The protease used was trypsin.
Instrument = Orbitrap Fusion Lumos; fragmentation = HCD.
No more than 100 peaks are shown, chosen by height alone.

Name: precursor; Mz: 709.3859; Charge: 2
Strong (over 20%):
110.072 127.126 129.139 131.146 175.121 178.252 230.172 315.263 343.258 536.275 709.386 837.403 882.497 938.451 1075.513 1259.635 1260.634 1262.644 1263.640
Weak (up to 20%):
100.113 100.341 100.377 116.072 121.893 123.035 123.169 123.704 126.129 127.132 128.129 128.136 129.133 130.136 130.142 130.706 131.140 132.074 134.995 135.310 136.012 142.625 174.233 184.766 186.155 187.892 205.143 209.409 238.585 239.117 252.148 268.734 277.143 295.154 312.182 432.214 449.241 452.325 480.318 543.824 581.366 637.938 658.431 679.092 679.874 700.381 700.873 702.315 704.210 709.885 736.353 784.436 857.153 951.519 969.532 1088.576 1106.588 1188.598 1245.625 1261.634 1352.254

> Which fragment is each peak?
175.121 [y1] | 312.182 [y2] | 449.241 [y3] | 536.275 [y4] | 736.353 [y6] | 837.403 [y7] | 938.451 [y8] | 1075.513 [y9] | 343.258 [b1] | 480.318 [b2] | 581.366 [b3] | 882.497 [b6] | 969.532 [b7] | 1106.588 [b8] | 295.154 [y2-NH3] | 432.214 [y3-NH3] | 951.519 [b7-H2O] | 1088.576 [b8-H2O] | 315.263 [a1] | 452.325 [a2] | 700.381 [p-H2O²⁺] | 700.873 [p-NH3²⁺] | 709.386 [p²⁺] | 239.117 [int. HT] | 110.072 [imm. H] | 230.172 [intact tag] | 126.129 [tag reporter] | 127.126 [tag reporter] | 127.132 [tag reporter] | 128.129 [tag reporter] | 128.136 [tag reporter] | 129.133 [tag reporter] | 129.139 [tag reporter] | 130.136 [tag reporter] | 130.142 [tag reporter] | 131.140 [tag reporter] | 131.146 [tag reporter] | 709.885 [p²⁺ iso1]

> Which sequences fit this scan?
{"[TMT6plex]-LHTTAESHHR": 0.99}

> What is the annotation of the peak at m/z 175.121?
At m/z 175.121 the ion is y1, which denotes the last residue (R), charge 1+.

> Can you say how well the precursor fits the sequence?
Since the calculated m/z is 709.3785, the error works out to +10.4 ppm.

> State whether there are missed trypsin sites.
No site was missed.

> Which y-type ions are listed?
y1, y2, y3, y4, y6, y7, y8 and y9.